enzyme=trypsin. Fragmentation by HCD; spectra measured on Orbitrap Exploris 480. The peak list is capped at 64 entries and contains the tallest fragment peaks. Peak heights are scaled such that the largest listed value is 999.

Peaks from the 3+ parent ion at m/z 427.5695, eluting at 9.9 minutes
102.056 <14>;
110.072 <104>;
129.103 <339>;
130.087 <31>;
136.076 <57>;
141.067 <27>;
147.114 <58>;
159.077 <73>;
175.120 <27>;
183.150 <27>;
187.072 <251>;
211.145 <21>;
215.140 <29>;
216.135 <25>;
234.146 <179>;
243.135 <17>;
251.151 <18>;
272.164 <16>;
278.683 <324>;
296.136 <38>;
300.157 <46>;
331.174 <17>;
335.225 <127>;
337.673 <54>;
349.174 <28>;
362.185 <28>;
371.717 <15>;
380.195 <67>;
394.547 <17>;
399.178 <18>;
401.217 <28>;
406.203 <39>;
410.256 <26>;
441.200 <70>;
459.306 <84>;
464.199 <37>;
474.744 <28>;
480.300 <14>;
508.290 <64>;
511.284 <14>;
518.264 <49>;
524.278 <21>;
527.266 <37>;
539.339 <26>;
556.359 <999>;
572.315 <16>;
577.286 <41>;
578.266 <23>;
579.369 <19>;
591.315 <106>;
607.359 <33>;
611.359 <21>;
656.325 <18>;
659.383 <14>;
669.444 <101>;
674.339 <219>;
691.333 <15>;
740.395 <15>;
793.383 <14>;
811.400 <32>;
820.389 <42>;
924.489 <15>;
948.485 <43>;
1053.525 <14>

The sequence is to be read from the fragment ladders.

Since the precursor at m/z 427.5695 has charge 3+, its neutral mass is 1279.687 Da.

y series (read from the C-terminus; start 19.018, water plus a proton):
y1 147.114: +128.096 = K
y2 234.146: +87.032 = S
y3 349.174: +115.028 = D
y4 464.199: +115.025 = D
y5 577.286: +113.087 = L/I
y6 674.339: +97.053 = P
y7 811.400: +137.061 = H
y8 924.489: +113.089 = L/I
y9 1053.525: +129.036 = E
Between the last y ion and the whole peptide (MH+): 227.17 = a gap consistent with K + V

Reading, N- to C-terminus: [gap 227.17]ELHPLDDSK (unresolved stretches are given as masses). I and L are not distinguished.

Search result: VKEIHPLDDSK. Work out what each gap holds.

Gap 227.17 -> VK (227.163)
The peptide's calculated mass is 1279.677 Da.

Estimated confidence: 99%
Assigned peaks: immonium E at 102.056; immonium H at 110.072; y1-H2O+ at 129.103; y1-NH3+ at 130.087; y1+ at 147.114; b2-NH3+ at 211.145; y2-H2O+ at 216.135; y2+ at 234.146; y6++ at 337.673; y3+ at 349.174; internal-EIH-H2O at 362.185; internal-EIH at 380.195; y10+++ at 394.547; y7++ at 406.203; internal-PLDD at 441.200; y4+ at 464.199; internal-KEIH at 508.290; y9-H2O++ at 518.264; b9++ at 524.278; y9++ at 527.266; y5+ at 577.286; y10++ at 591.315; b5+ at 607.359; y6-H2O+ at 656.325; y6+ at 674.339; y7-H2O+ at 793.383; y7+ at 811.400; y8+ at 924.489; y9+ at 1053.525
Apparently also in the isolation window: GELPGVRK, 2+, precursor 428.26. Ions: b2+ at 187.072; b3+ at 300.157; y4+ at 459.306; y5+ at 556.359; y6+ at 669.444